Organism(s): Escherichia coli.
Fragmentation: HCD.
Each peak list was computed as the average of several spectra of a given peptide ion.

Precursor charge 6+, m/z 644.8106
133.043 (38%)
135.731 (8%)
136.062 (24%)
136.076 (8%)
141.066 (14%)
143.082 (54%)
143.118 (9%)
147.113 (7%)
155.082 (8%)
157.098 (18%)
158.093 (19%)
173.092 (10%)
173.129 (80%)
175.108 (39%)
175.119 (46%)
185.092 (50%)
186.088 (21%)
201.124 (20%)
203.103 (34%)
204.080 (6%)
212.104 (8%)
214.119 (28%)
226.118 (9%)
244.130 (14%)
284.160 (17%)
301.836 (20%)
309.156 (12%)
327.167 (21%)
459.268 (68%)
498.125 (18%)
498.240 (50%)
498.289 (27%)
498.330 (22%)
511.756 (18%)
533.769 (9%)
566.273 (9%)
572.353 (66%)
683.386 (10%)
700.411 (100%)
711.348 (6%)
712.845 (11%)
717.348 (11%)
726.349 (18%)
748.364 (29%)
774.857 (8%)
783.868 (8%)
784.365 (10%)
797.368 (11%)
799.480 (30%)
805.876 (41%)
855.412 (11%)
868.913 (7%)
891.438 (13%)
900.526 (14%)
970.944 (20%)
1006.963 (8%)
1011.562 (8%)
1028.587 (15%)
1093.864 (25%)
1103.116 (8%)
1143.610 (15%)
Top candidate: PT[+79.9663]TVN[+0.9840]GGTVHFKGEVVN[+0.9840]AAC[+57.0215]AVDAGSVDQTVQLGQVR
ID confidence: 40%
Not ruled out: PTT[+79.9663]VN[+0.9840]GGTVHFKGEVVN[+0.9840]AAC[+57.0215]AVDAGSVDQTVQLGQVR [30%]; PTTVN[+0.9840]GGT[+79.9663]VHFKGEVVN[+0.9840]AAC[+57.0215]AVDAGSVDQTVQLGQVR [10%]
Identified fragments (best match): [(700.411, "y(6)"), (459.268, "y(4)"), (572.353, "y(5)"), (175.119, "y(1)"), (133.043, "immonium C(cam)"), (799.480, "y(7)"), (158.093, "y(1)-NH3"), (1028.587, "y(9)"), (1143.610, "y(10)"), (244.130, "internal-GSV"), (900.526, "y(8)"), (683.386, "y(6)-NH3"), (226.118, "internal-GSV-H2O"), (1011.562, "y(9)-NH3")]